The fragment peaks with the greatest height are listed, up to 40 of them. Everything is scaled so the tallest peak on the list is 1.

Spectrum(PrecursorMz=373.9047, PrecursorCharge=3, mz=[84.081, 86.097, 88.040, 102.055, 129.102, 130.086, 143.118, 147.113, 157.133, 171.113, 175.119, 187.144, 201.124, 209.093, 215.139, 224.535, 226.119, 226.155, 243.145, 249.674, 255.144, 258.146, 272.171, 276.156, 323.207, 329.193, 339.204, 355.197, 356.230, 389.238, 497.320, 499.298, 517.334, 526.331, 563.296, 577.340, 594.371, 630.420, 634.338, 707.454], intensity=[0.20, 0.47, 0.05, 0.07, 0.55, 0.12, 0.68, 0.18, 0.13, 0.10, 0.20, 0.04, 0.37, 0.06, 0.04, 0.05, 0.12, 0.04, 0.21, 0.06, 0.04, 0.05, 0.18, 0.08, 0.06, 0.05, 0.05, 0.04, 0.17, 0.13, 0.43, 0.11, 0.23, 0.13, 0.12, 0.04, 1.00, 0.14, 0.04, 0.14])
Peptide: GINKIPPKPR
Confidence: very high, 99%
Elemental formula: C51H90N16O12
Calculated mass: 1118.6924 Da
Explained intensity: 58%
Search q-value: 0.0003
Precursor neutral mass: 1118.692 Da
Matched peaks: 84.081 -> K-NH3 immonium | 86.097 -> L/I immonium | 143.118 -> a2+ | 171.113 -> b2+ | 175.119 -> y1+ | 226.155 -> internal PK | 243.145 -> internal NK | 255.144 -> y2-NH3+ | 272.171 -> y2+ | 323.207 -> internal PPK | 356.230 -> internal INK | 497.320 -> y4+ | 526.331 -> b5+ | 577.340 -> y5-NH3+ | 594.371 -> y5+ | 707.454 -> y6+

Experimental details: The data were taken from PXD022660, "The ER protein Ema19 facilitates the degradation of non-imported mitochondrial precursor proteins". The study's record names Chlamydomonas reinhardtii and Saccharomyces cerevisiae. Sample details: material: cell lysate; medium: full medium with 2% glucose; extract: GFP-Trap co-immunoprecipitation, on-bead tryptic digest. Protease used: trypsin. Mass spectrometer: Q Exactive HF. These are deconvoluted peaks, so an ion of higher charge, the precursor included, can appear at its 1+ m/z.